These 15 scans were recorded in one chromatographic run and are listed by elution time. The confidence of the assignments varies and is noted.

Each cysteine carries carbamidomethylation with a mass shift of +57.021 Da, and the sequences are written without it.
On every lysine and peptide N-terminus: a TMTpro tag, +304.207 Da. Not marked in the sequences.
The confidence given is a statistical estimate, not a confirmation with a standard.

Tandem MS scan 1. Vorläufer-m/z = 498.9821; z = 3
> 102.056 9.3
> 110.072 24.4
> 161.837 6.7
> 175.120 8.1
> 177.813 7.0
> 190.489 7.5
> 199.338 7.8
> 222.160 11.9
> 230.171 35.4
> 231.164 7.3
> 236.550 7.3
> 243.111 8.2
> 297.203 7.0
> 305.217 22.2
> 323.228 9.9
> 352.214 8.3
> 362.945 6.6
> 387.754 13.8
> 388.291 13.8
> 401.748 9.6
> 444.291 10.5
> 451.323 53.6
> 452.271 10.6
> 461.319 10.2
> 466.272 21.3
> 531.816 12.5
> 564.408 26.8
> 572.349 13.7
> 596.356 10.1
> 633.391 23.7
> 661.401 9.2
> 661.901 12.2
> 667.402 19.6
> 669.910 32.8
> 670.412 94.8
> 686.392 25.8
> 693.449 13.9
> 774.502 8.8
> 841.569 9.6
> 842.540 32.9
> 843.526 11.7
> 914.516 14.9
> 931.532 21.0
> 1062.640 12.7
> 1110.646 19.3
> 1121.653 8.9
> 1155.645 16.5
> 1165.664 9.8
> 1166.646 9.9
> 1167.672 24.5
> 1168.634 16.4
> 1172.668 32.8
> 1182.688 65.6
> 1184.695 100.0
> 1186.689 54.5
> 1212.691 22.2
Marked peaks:
ion	m/z
y1 +K	451.323
y2 +L	564.408
y3 +E	693.449
b1 +R	461.319
b1++	231.164
b3++ +QN	352.214
b4++ +V	401.748
b5 +E	931.532
b5++	466.272
y4-H2O	774.502
y4-H2O++	387.754
b2-NH3	572.349
b3-NH3	686.392
b5-NH3	914.516
Imm-E	102.056
whole tag	305.217
Candidate: RQNVELK - 70%

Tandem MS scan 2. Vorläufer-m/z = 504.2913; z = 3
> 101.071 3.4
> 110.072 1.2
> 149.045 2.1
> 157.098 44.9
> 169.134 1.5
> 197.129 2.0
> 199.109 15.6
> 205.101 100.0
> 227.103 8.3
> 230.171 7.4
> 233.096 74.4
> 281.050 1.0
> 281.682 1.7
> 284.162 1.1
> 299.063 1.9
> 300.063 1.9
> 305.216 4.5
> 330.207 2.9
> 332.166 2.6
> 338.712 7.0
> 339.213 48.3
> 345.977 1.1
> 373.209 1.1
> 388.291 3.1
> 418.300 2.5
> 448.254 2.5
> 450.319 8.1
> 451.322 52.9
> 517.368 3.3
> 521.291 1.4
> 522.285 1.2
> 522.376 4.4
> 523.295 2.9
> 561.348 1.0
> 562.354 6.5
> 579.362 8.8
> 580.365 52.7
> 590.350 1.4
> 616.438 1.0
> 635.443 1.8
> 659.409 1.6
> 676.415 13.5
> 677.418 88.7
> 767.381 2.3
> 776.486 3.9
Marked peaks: -
Candidate: none found

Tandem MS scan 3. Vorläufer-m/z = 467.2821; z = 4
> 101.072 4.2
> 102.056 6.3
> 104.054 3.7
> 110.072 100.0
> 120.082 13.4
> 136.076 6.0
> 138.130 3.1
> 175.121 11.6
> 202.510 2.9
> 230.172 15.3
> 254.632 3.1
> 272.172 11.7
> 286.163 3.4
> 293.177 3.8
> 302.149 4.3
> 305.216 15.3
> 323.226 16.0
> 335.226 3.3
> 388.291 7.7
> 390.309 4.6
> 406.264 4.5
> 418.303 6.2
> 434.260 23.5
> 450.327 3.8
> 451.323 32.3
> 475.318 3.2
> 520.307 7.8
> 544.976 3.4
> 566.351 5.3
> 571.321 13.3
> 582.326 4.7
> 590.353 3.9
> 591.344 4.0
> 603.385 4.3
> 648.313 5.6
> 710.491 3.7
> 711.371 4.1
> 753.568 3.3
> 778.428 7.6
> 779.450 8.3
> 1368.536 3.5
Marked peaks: -
Candidate: no peptide assigned

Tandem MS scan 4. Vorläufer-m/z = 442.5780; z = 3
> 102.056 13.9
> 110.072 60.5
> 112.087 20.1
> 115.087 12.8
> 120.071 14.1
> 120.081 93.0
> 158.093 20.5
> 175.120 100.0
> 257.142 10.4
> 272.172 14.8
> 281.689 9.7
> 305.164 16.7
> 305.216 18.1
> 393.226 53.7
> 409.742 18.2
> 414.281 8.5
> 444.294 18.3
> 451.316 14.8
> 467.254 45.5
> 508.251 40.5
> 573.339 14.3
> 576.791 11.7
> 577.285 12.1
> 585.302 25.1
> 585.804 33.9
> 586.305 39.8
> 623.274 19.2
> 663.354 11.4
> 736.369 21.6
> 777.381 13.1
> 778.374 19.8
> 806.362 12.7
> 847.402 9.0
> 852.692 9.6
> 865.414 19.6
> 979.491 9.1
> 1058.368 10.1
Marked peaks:
ion	m/z
y1 +R	175.120
y3 +AF	393.226
y4 +D	508.251
y5 +D	623.274
y6 +L	736.369
y7 +E	865.414
b4++	409.742
b5++ +D	467.254
y1-NH3	158.093
y2-NH3	305.164
y7-H2O	847.402
b2-NH3	573.339
Imm-E	102.056
Imm-R-NH3	112.087
Imm-F	120.081
whole tag	305.216
Candidate: RELDDAFR - 98%
Mods: only the fixed ones | Monoisotopic mass: 1324.7060 Da

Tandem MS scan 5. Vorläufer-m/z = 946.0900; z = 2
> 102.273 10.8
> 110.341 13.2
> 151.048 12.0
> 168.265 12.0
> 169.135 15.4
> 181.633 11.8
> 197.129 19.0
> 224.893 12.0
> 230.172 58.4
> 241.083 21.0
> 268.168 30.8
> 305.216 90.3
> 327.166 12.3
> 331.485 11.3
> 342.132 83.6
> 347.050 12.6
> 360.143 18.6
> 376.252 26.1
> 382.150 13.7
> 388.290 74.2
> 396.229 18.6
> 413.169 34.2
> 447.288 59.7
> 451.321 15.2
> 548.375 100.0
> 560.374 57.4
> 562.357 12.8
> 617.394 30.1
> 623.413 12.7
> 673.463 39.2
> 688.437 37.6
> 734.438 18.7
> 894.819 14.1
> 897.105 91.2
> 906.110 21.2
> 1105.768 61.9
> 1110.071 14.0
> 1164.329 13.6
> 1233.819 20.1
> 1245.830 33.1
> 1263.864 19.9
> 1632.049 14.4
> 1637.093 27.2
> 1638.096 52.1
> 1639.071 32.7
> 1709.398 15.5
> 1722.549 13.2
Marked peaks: -
Candidate: unassigned

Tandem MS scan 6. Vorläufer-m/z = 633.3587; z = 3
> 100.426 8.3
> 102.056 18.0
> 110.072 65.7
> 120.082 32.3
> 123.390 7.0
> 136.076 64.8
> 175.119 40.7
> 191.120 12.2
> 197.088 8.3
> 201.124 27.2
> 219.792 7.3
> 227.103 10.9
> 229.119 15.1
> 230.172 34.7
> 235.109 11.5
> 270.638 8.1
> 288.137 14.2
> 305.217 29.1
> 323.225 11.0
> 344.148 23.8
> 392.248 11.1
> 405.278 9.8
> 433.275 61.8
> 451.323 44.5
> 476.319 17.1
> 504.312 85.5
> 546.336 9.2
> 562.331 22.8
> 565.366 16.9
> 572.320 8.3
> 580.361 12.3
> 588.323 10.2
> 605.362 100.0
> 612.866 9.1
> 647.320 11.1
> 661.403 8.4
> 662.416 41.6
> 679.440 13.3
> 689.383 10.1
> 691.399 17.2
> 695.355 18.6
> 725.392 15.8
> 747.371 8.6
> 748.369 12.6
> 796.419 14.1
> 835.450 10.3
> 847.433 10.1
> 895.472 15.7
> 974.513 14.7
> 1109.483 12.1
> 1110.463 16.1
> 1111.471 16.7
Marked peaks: -
Candidate: unidentified

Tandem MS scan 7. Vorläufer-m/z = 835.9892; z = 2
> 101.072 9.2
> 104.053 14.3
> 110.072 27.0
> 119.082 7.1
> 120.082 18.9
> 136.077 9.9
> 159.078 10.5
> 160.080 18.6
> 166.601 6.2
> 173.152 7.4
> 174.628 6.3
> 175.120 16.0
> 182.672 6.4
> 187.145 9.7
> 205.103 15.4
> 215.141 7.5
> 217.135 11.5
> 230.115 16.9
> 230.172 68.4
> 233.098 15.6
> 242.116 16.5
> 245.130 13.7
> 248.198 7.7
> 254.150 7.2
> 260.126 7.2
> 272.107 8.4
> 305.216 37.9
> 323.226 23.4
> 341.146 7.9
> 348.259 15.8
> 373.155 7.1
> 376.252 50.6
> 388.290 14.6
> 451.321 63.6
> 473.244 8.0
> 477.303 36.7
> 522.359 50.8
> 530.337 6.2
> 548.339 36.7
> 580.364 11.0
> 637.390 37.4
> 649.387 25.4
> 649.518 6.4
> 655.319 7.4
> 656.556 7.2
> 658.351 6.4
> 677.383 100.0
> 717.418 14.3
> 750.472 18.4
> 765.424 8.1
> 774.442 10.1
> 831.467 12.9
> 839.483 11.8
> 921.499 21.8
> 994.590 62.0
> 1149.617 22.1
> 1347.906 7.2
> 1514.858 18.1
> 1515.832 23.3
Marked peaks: -
Candidate: unknown

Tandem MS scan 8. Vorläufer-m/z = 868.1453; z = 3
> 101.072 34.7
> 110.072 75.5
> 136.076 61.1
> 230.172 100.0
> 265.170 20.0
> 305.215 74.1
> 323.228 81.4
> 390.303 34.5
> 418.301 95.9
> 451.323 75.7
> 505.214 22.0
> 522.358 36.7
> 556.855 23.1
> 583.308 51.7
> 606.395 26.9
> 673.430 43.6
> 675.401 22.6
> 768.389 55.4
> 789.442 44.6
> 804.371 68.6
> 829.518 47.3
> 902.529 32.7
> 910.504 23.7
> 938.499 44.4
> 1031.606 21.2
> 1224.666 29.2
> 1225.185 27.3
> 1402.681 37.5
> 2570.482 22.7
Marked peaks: -
Candidate: no confident match

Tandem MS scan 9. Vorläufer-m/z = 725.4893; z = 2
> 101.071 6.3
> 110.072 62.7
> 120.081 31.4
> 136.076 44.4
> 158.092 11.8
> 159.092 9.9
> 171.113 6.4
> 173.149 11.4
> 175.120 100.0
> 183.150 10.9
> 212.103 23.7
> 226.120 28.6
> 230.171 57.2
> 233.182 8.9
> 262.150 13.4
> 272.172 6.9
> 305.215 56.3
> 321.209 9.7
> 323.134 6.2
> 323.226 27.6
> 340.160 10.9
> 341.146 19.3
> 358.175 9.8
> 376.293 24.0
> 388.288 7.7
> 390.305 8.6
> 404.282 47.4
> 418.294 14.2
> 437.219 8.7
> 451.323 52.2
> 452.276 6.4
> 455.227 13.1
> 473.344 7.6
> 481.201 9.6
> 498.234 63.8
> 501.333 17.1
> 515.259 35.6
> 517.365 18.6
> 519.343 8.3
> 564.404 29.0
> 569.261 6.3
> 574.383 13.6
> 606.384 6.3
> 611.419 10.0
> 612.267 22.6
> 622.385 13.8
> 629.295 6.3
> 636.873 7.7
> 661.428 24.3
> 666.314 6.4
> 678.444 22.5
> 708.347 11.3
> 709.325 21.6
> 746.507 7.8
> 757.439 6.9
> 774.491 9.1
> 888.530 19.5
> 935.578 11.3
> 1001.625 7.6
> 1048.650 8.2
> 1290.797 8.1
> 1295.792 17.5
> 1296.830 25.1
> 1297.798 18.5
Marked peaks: -
Candidate: unassigned

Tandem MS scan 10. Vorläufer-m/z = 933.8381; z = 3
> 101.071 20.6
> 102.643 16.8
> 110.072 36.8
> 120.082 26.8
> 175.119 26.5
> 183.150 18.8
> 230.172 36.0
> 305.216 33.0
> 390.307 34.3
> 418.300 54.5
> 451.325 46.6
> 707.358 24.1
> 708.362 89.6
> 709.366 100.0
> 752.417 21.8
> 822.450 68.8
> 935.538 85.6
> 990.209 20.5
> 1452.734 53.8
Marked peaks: -
Candidate: no peptide assigned

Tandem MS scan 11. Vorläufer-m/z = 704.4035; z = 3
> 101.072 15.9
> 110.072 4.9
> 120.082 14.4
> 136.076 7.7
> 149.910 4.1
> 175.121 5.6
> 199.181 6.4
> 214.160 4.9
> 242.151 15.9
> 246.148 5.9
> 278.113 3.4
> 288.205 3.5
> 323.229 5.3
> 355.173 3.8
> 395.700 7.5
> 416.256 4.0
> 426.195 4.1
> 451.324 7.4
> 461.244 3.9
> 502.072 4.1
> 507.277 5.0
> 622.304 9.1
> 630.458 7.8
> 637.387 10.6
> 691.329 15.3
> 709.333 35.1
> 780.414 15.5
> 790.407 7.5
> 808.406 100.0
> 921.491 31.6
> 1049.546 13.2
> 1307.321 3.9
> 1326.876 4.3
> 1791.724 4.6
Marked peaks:
ion	m/z
y1 +R	175.121
y2 +L	288.205
b4	808.406
b5 +L	921.491
b4-H2O	790.407
a4	780.414
Imm-Q	101.072
Imm-H	110.072
Candidate: WGMELLTLPHGRQLR - 90%
Mods: only the fixed ones | Monoisotopic mass: 2110.1794 Da

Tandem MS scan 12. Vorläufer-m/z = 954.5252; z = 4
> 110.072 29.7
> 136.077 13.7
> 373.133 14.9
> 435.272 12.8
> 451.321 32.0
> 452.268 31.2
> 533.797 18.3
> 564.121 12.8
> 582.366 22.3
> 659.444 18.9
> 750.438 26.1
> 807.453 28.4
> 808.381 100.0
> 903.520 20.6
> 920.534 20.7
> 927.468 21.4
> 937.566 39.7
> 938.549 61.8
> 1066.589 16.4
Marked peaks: -
Candidate: not identified

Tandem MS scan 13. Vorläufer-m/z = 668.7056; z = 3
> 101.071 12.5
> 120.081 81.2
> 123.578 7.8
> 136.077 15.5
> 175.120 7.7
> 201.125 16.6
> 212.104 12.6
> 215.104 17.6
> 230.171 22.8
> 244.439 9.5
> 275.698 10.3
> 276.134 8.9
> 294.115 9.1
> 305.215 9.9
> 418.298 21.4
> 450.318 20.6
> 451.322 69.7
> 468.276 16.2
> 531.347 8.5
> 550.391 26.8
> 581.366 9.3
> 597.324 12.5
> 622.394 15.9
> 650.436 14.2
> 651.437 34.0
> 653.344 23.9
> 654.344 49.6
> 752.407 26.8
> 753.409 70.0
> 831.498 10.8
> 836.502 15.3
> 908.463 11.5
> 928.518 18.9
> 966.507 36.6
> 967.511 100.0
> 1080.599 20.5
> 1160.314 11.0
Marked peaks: -
Candidate: unassigned

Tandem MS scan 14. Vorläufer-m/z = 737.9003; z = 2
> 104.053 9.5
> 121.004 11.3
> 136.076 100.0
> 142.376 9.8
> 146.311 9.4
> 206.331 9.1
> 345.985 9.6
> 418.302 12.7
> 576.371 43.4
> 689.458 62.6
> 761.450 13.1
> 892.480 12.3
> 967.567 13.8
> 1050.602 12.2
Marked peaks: -
Candidate: no reliable match

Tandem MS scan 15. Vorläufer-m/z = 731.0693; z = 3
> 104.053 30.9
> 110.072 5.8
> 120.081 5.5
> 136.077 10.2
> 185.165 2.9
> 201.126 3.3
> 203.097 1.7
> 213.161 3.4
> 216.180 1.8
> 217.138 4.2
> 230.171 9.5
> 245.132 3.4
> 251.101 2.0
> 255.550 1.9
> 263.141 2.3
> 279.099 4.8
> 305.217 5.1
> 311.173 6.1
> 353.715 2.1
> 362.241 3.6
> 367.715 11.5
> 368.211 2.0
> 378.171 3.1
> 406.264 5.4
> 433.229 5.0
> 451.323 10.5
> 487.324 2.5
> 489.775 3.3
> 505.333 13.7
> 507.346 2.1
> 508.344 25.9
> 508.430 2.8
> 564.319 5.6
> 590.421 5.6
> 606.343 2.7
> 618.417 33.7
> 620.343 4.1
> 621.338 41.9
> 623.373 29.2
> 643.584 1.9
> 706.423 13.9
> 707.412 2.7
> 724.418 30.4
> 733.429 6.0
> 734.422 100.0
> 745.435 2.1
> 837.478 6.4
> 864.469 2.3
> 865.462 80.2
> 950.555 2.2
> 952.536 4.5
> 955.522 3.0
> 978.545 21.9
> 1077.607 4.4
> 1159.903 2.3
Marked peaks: -
Candidate: none found

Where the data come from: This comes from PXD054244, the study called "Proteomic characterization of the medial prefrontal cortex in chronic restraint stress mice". Species of origin: Mus musculus. Sample details: material: medial prefrontal cortex. Digested with trypsin. MS/MS acquired on Orbitrap Fusion Lumos.